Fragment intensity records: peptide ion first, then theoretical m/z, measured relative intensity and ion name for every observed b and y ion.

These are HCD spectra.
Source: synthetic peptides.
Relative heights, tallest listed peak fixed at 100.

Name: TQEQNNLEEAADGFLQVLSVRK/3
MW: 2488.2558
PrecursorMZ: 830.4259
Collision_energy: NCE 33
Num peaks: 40
147.113 5 y1
230.114 100 b2
303.214 18 y2
359.156 29 b3
402.282 10 y3
415.266 4 y7++
471.808 6 y8++
487.215 8 b4
489.314 63 y4
545.343 2 y9++
573.853 19 y10++
601.258 7 b5
602.398 68 y5
631.367 8 y11++
666.885 4 y12++
701.467 60 y6
702.404 13 y13++
715.301 12 b6
766.925 18 y14++
828.385 10 b7
829.525 80 y7
831.446 30 y15++
887.989 14 y16++
942.609 52 y8
945.010 12 y17++
957.427 5 b8
1002.031 23 y18++
1066.061 13 y19++
1086.470 4 b9
1089.678 15 y9
1130.582 26 y20++
1146.699 63 y10
1157.507 2 b10
1261.726 46 y11
1332.763 35 y12
1400.592 3 b13
1403.801 29 y13
1532.843 22 y14
1661.886 14 y15
1774.970 4 y16

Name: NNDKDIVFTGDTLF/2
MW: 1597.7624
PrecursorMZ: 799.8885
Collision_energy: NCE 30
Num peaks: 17
166.086 15 y1
229.093 8 b2
279.170 21 y2
344.120 5 b3
473.735 3 b8++
524.259 6 b9++
587.242 11 b5
610.283 5 b11++
653.314 4 y6
660.807 23 b12++
700.326 28 b6
717.349 3 b13++
799.394 100 b7
946.463 27 b8
1047.510 12 b9
1219.559 7 b11
1320.607 8 b12

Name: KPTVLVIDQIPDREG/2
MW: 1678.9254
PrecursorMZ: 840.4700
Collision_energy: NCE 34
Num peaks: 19
226.155 63 b2
327.203 13 b3
361.183 55 y3
426.271 19 b4
539.355 21 b5
573.263 63 y5
638.424 21 b6
686.347 22 y6
751.508 7 b7
814.405 100 y7
866.535 8 b8
929.432 57 y8
1042.516 89 y9
1107.677 9 b10
1141.585 84 y10
1254.669 76 y11
1353.737 31 y12
1454.785 43 y13
1551.838 34 y14

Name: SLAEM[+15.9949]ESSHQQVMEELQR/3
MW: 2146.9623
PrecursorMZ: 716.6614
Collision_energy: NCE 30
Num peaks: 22
175.119 9 y1
201.123 70 b2
272.160 20 b3
303.178 5 y2
401.203 9 b4
403.197 1 y6++
416.262 10 y3
545.304 12 y4
622.764 3 b11++
649.320 7 y10++
674.347 18 y5
692.836 5 y11++
736.352 12 y12++
800.873 13 y13++
805.387 22 y6
866.861 2 b15++
874.391 59 y14++
904.456 11 y7
938.912 33 y15++
974.430 100 y16++
1032.514 8 y8
1160.573 8 y9

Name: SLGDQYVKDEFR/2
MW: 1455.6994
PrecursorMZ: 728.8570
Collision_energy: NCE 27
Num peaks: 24
175.119 10 y1
201.123 22 b2
258.145 5 b3
322.187 45 y2
373.172 11 b4
451.230 26 y3
478.745 2 y7++
501.230 10 b5
542.775 33 y8++
600.288 19 y9++
628.799 100 y10++
664.294 12 b6
685.341 19 y11++
694.352 51 y5
763.362 8 b7
793.420 43 y6
891.457 1 b8
956.484 39 y7
1006.484 14 b9
1084.542 14 y8
1135.527 19 b10
1199.569 6 y9
1256.591 36 y10
1282.595 3 b11

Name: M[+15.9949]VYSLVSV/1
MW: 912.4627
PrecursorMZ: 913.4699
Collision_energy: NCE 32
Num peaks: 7
205.118 6 y2
247.111 84 b2
304.187 3 y3
410.174 100 b3
497.206 32 b4
610.291 16 b5
709.359 6 b6

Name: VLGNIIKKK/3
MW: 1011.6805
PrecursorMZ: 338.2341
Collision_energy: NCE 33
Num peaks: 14
147.113 49 y1
213.160 13 b2
270.181 2 b3
275.208 100 y2
315.239 10 y5++
372.261 14 y6++
384.224 3 b4
400.771 41 y7++
403.303 76 y3
457.313 19 y8++
516.387 100 y4
629.471 36 y5
743.514 16 y6
800.535 51 y7

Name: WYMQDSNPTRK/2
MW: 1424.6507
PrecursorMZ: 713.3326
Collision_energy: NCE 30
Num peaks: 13
147.113 6 y1
350.150 52 b2
473.241 6 y8++
481.190 10 b3
501.314 29 y4
538.761 35 y9++
615.357 10 y5
620.293 26 y10++
702.389 39 y6
817.416 35 y7
945.475 48 y8
1076.515 100 y9
1239.579 19 y10

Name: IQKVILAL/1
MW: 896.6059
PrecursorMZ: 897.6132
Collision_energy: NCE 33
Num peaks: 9
203.139 2 y2
242.150 56 b2
370.245 26 b3
429.307 1 y4
469.313 100 b4
582.397 53 b5
656.471 12 y6
695.481 34 b6
766.519 24 b7

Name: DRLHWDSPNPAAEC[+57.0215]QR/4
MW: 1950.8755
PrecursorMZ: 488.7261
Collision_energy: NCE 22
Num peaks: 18
303.178 1 y2
332.148 3 y5++
374.509 4 b9+++
406.860 3 b10+++
416.193 7 y7++
430.539 5 b11+++
455.712 3 b7++
463.208 6 y3
504.238 1 b8++
522.278 1 b4
561.260 100 b9++
592.251 10 y4
593.262 3 b15+++
609.786 1 b10++
645.305 7 b11++
663.288 45 y5
680.823 2 b12++
734.325 2 y6

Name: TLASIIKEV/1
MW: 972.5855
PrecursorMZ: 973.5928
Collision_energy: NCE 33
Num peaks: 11
215.139 81 b2
247.129 5 y2
286.176 59 b3
373.208 100 b4
375.224 78 y3
486.292 53 b5
488.308 34 y4
599.376 14 b6
688.424 10 y6
759.461 7 y7
856.514 47 b8